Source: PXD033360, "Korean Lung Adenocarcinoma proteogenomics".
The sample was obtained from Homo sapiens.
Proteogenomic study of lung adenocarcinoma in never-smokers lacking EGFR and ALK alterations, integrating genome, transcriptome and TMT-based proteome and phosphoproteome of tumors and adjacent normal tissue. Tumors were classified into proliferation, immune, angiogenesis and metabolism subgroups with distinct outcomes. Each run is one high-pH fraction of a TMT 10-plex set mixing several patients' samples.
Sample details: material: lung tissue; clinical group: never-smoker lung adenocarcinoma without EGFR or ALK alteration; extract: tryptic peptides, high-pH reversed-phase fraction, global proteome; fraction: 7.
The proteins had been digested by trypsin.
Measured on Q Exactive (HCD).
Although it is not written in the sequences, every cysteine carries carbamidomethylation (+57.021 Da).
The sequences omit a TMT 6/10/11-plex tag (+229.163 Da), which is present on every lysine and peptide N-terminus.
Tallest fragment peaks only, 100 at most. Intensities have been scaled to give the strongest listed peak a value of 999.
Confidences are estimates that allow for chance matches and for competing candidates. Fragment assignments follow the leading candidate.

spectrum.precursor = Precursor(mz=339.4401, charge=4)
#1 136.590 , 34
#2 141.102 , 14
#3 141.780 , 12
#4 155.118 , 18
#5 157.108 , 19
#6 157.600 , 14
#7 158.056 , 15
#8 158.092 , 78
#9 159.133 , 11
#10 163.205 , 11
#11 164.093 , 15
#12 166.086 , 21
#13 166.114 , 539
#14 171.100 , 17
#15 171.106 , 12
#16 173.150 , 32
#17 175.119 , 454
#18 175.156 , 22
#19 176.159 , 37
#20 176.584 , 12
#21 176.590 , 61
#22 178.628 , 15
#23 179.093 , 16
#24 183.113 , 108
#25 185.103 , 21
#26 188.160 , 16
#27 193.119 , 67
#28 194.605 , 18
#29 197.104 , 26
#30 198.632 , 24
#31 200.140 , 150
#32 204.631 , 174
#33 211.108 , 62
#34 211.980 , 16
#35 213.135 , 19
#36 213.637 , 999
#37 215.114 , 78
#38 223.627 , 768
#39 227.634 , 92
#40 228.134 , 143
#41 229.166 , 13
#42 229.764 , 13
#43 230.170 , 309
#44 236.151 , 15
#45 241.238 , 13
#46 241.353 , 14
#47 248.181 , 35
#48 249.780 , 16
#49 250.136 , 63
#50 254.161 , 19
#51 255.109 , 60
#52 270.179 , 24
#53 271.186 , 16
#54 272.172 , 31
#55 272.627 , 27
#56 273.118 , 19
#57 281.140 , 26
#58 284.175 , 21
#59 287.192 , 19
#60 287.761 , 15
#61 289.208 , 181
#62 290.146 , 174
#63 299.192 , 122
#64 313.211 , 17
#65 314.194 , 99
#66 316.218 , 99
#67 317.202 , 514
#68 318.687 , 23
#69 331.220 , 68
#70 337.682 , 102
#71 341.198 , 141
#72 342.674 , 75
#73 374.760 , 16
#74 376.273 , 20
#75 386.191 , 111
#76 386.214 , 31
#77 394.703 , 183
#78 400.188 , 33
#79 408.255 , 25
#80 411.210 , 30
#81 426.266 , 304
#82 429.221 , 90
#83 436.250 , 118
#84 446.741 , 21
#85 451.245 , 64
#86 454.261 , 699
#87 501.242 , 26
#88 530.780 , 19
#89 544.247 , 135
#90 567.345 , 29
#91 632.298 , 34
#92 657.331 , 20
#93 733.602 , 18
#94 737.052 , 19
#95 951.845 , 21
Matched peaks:
- 175.119: y1 +R
- 331.220: y2 +R
- 166.114: y2++
- 223.627: y3++ +D
- 281.140: y4++ +D
- 337.682: y5++ +L
- 394.703: y6++ +N
- 451.245: y7++ +L
- 317.202: b1 +S
- 454.261: b2 +H
- 227.634: b2++
- 567.345: b3 +L
- 284.175: b3++
- 341.198: b4++ +N
- 157.108: y1-H2O
- 158.092: y1-NH3
- 313.211: y2-H2O
- 314.194: y2-NH3
- 157.600: y2-NH3++
- 429.221: y3-NH3
- 215.114: y3-NH3++
- 544.247: y4-NH3
- 272.627: y4-NH3++
- 657.331: y5-NH3
- 386.191: y6-NH3++
- 436.250: b2-H2O
- 446.741: b6-NH3++
- 289.208: a1
- 426.266: a2
- 200.140: int. LN-CO
- 228.134: int. LN
- 230.170: whole tag
Best match: SHLNLDDRR, 99%
Formula: C53[13C]4H96N19[15N]O18
Monoisotopic mass: 1353.7316 Da
Precursor error: -0.2 ppm
Matched intensity: 64%
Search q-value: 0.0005
Protein match: Polynucleotide 5'-hydroxyl-kinase NOL9 (NOL9, Q5SY16)
Location: 201-209
Observed mass: 1353.731 Da